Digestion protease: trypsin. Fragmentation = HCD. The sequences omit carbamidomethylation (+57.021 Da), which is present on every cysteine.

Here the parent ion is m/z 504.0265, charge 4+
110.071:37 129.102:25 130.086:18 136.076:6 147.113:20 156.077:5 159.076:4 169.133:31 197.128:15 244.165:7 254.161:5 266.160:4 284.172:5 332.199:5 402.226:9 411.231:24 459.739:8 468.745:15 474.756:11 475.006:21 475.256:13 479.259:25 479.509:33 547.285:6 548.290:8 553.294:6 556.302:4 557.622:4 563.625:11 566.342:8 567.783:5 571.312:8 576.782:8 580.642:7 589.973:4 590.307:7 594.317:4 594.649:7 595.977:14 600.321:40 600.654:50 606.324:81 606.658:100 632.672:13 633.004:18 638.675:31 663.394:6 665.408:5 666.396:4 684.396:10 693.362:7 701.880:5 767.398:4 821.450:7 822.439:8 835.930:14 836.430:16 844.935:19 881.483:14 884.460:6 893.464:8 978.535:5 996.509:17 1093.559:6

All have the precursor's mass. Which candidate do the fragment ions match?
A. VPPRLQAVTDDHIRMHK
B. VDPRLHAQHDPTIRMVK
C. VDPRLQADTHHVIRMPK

Chosen: A (VPPRLQAVTDDHIRMHK).

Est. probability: 99%
Fragment annotation: y1 = 147.113, y2 = 284.172, y4 = 571.312, y5 = 684.396, y6 = 821.450, y6++ = 411.231, y7++ = 468.745, y9++ = 576.782, y15+++ = 606.324, y16+++ = 638.675, y16++++ = 479.259, b2 = 197.128, y1-H2O = 129.102, y1-NH3 = 130.086, y2-H2O = 266.160, y7-H2O++ = 459.739, a2 = 169.133, internal PRLQA = 566.342, internal PPRLQA = 663.394, internal PRLQAV = 665.408, immonium H = 110.071, y16++++ isotope = 479.509, y15+++ isotope = 606.658